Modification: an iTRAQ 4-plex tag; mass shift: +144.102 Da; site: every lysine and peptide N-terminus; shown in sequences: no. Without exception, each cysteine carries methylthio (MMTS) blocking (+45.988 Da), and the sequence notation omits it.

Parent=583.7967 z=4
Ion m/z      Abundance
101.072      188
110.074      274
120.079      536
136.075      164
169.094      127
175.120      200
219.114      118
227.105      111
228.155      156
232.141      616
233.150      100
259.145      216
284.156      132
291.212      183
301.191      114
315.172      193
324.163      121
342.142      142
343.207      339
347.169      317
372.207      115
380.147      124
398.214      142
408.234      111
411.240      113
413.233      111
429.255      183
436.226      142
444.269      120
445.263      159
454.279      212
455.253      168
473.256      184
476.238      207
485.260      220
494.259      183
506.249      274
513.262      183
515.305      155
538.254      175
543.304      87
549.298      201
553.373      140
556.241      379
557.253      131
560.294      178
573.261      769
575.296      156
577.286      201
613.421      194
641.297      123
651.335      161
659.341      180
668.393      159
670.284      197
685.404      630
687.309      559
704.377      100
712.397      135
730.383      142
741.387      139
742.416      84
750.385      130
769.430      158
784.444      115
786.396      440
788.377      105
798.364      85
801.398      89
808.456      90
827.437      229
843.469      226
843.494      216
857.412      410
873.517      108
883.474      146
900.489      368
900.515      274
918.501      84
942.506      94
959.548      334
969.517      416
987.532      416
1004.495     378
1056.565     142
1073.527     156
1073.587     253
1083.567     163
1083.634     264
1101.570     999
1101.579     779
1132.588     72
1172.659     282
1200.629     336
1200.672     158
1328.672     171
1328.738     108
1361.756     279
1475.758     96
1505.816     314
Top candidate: RIGVDTGGSNVQFAVNPEDGR - secure
Calculated mass: 2331.1689 Da; Precursor mass error: -4.8 ppm; Explained intensity: 42%; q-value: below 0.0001; Protein: Carbamoyl phosphate synthase large chain (carB, A0A2W1K5Q4); Position in protein: 274-294; Protein's organism: Acidithiobacillus ferrooxidans; Measured neutral mass: 2331.158 Da; Order not shown by the fragments: R1-D5, T6-G7, A14-V15, P17-E18
Explained peaks: 101.072 = imm(Q), 120.079 = imm(F), 175.120 = y1, 219.114 = int(FA), 232.141 = y2, 343.207 = b5(2+), 347.169 = y3, 413.233 = b7-H2O(2+), 485.260 = b9-H2O(2+), 556.241 = y5-NH3, 573.261 = y5, 668.393 = b5-NH3, 670.284 = y6-NH3, 685.404 = b5, 687.309 = y6, 769.430 = b6-NH3, 843.469 = b7, 857.412 = y8, 883.474 = b8-NH3, 900.489 = b8, 969.517 = b9-H2O, 987.532 = b9, 1004.495 = y9, 1083.567 = b10-H2O, 1101.579 = b10, 1200.629 = b11, 1475.758 = b13

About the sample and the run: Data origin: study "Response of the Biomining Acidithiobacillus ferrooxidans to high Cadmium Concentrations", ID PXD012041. The sample derives from Acidithiobacillus ferrooxidans ATCC 53993. Sample conditions: strain: ATCC 53993; material: cells; itraq mix: control (114), adapted to 100 mM CdSO4 (115), 60 min shock in 75 mM CdSO4 (116). The sample was digested using trypsin. Instrument = TripleTOF 5600.